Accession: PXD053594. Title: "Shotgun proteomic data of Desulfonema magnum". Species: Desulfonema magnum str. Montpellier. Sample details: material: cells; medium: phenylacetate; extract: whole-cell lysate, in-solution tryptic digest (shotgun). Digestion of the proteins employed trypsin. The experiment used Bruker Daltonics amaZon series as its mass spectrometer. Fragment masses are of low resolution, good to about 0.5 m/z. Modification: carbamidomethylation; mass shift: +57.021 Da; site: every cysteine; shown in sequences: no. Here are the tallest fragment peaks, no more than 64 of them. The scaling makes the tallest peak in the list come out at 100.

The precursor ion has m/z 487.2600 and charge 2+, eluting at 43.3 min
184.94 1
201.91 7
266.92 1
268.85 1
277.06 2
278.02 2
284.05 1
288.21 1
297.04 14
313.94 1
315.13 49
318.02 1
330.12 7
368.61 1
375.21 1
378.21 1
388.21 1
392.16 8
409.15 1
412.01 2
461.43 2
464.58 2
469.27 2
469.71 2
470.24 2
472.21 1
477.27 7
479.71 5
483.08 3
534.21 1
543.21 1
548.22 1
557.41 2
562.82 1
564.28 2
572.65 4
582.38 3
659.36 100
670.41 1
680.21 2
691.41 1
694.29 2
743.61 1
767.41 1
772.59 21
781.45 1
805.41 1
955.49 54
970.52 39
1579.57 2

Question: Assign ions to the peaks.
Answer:
y_3 392.16
y_6 659.36
y_6(2+) 330.12
y_7 772.59
b_2 201.91
b_3 315.13
b_5 483.08
b_6 582.38
b_3-H2O 297.04

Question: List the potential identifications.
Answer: NSLPAVCGR
Confidence: confident

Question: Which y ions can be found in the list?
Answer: y3, y6 and y7.